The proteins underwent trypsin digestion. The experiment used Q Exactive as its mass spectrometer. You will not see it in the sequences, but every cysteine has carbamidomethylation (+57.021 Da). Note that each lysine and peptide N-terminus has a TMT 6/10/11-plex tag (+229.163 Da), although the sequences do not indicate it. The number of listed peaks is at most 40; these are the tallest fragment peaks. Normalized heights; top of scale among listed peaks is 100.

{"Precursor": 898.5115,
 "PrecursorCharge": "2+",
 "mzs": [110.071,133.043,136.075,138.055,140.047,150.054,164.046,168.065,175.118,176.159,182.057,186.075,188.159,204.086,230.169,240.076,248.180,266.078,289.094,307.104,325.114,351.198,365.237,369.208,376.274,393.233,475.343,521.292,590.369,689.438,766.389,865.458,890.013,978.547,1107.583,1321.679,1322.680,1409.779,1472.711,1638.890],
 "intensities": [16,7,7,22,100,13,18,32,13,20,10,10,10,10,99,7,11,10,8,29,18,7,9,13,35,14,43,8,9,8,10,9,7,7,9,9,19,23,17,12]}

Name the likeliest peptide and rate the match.
YGASGTVLEVDVK
Confidence in the match: secure, 99%

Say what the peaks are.
immonium Y = 136.075, cleaved tag = 230.169, a1 = 365.237, y1 = 376.274, b1 = 393.233, y2 = 475.343, b3 = 521.292, y3 = 590.369, y4 = 689.438, b6 = 766.389, b7 = 865.458, b8 = 978.547, b9 = 1107.583, b11 = 1321.679

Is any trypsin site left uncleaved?
No.